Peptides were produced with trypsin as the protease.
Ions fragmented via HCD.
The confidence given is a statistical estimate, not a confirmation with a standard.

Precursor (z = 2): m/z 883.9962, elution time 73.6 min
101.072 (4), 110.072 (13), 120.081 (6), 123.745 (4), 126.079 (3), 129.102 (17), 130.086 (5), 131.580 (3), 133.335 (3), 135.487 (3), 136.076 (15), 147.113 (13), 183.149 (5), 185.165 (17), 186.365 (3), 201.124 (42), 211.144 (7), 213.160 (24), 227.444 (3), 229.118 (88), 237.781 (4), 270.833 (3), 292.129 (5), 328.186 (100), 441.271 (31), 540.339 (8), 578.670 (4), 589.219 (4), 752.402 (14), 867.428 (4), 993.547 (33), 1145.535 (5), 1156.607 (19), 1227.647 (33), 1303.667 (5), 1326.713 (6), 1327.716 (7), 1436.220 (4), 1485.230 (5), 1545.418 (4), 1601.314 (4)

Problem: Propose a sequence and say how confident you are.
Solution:
- DIVLVAYGALGTQRYK	0.99

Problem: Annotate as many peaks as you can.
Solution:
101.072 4 immonium Q
110.072 13 none
120.081 6 none
123.745 4 none
126.079 3 none
129.102 17 y1-H2O
130.086 5 y1-NH3
131.580 3 none
133.335 3 none
135.487 3 none
136.076 15 immonium Y
147.113 13 y1
183.149 5 none
185.165 17 internal-IV-CO
186.365 3 none
201.124 42 a2
211.144 7 none
213.160 24 internal-IV
227.444 3 none
229.118 88 b2
237.781 4 none
270.833 3 none
292.129 5 internal-AYG
328.186 100 b3
441.271 31 b4
540.339 8 b5
578.670 4 none
589.219 4 none
752.402 14 y6
867.428 4 none
993.547 33 y9
1145.535 5 none
1156.607 19 y10
1227.647 33 y11
1303.667 5 none
1326.713 6 y12
1327.716 7 y12 13C
1436.220 4 none
1485.230 5 none
1545.418 4 none
1601.314 4 none

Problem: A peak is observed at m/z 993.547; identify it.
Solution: m/z 993.547 = y9; the last 9 residues (GALGTQRYK), charge 1+.

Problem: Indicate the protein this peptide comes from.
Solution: Aldo-keto reductase family 1 member C13 (Akr1c13, Q8VC28), residues 210 to 225; it is shared, with other genes numbering 2.